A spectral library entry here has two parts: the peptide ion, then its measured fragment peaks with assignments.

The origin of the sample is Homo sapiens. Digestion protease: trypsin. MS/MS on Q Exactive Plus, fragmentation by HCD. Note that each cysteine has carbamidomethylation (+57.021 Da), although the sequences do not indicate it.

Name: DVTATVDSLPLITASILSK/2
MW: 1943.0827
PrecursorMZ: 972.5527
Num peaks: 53
108.657 4
115.849 4
119.385 3
120.081 8
136.076 6
147.113 5 y1
155.082 3 TA-H2O internal
169.097 6
173.091 7 TA internal
175.120 4
187.108 22 a2
201.123 5 VT internal
215.103 17 b2
234.144 8 y2
244.093 5
251.102 4
256.128 19 TAT-H2O internal
274.139 4 TAT internal
282.182 8
298.139 31 b3-H2O
315.133 3
316.150 25 b3
347.228 7 y3
355.196 8
365.134 3
369.177 31 b4-H2O
387.186 13 b4
452.215 20
470.222 34 b5-H2O
480.240 7
488.234 14 b5
502.428 3
521.834 5 y10²⁺
551.283 19
565.336 7
569.292 23 b6-H2O
595.657 4
618.383 6 y6
666.304 4
678.413 13
719.434 27 y7
767.347 4
771.350 4 b8-H2O
809.514 5
1042.650 100 y10
1155.730 7 y11
1235.637 19
1242.778 8 y12
1348.740 7
1357.795 44 y13
1456.846 23 y14
1507.481 5
1557.891 14 y15
Match probability: 0.99

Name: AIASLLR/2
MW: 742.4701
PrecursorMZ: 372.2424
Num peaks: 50
110.072 4
120.081 16
129.103 5
130.087 6
141.065 1 AS-H2O internal
147.113 11
156.113 1
157.134 91 a2
158.093 3 y1-NH3
159.076 3 AS internal
159.113 1
173.129 1 SL-CO internal
175.119 18 y1
185.128 25 b2
197.130 3
199.181 24 LL-CO internal
201.122 3 SL internal
223.106 1
227.175 4 LL internal
246.181 4
254.150 12 IAS-H2O internal
260.197 5
269.980 1
271.177 6 y2-NH3
272.160 7 IAS internal
285.008 8
285.087 1
286.010 18
287.008 1
288.202 4 y2
298.210 1
304.019 2
325.227 1
333.214 8
353.219 4
355.069 6
356.071 15
357.067 4
384.262 2 y3-NH3
385.245 2 IASL internal
401.286 2 y3
446.299 3
482.219 3
488.319 17 y4
517.335 23
541.344 6 y5-H2O
542.336 1
559.356 100 y5
630.421 12
672.437 3 y6
Match probability: 0.85

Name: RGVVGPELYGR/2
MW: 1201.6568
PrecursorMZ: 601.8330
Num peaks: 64
101.071 19
102.055 24 Imm-E
102.092 26
110.071 53
112.087 13 Imm-R-NH3
115.087 5
116.071 6
120.081 19
129.102 31
130.086 15
136.076 34 Imm-Y
143.082 17
145.097 5
147.113 21
155.081 17
157.108 14 y1-H2O
158.092 23 y1-NH3
171.076 21
173.092 60
175.119 79 y1
189.087 21
199.071 13
201.086 52
204.134 5
213.087 5
215.114 7 y2-NH3
216.122 15
217.081 32
227.102 5
235.118 19
241.082 5
242.149 7
244.092 5
247.107 7
254.148 5 VGP internal
270.108 14
285.156 10
288.203 17
346.124 5
364.176 13
387.272 29
399.149 6
508.285 17 y4
533.279 15
583.798 6
584.289 6
592.810 7
593.322 100 precursor-NH3²⁺
599.352 21
655.374 5
656.372 75
695.379 32 b7
734.387 6 y6
785.416 44
791.409 5 y7
792.404 6
808.469 12 b8
890.467 7 y8
914.456 5
951.461 5
1001.481 61
1028.553 5 b10
1046.557 23 y10
1143.616 5
Match probability: 0.99